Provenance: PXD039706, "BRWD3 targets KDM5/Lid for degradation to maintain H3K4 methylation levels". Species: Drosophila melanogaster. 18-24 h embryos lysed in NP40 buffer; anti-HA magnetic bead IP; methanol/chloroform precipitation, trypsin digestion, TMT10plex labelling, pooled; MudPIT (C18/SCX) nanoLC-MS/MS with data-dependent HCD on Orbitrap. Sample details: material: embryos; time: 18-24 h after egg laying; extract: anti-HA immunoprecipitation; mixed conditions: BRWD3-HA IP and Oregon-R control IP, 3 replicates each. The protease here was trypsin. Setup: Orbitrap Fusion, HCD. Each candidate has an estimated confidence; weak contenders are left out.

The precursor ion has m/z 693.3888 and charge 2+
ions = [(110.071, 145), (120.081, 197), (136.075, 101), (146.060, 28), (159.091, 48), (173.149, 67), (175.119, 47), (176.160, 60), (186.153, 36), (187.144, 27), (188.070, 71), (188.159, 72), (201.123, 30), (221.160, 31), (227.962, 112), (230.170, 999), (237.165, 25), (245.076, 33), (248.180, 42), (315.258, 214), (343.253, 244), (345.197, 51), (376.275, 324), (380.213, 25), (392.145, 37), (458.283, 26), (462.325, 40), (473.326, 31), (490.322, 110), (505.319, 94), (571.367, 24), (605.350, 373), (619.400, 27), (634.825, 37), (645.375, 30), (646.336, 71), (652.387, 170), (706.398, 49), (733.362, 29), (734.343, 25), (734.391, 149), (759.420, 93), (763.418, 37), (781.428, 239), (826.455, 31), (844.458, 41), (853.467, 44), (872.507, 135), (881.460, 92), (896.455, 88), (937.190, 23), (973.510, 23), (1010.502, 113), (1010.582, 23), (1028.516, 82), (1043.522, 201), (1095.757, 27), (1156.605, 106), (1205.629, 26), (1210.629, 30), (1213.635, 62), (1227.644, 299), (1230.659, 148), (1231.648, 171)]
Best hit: (tmt)-LFDEFEK(tmt) (near certain)
Mods: a TMT 6/10/11-plex tag on the N-terminus and a TMT 6/10/11-plex tag on K7
Calculated monoisotopic mass: 1384.7644 Da
Mass error: -1.0 ppm
Explained intensity: 59%
Bond coverage: 6 of 6
Marked peaks: 376.275 y(1); 505.319 y(2); 652.387 y(3); 781.428 y(4); 896.455 y(5); 1043.522 y(6); 343.253 b(1); 490.322 b(2); 605.350 b(3); 734.391 b(4); 881.460 b(5); 1010.502 b(6); 763.418 y(4)-H2O; 315.258 a(1); 462.325 a(2); 706.398 a(4); 853.467 a(5); 245.076 internal-DE; 392.145 internal-FDE; 120.081 imm. F; 230.170 intact tag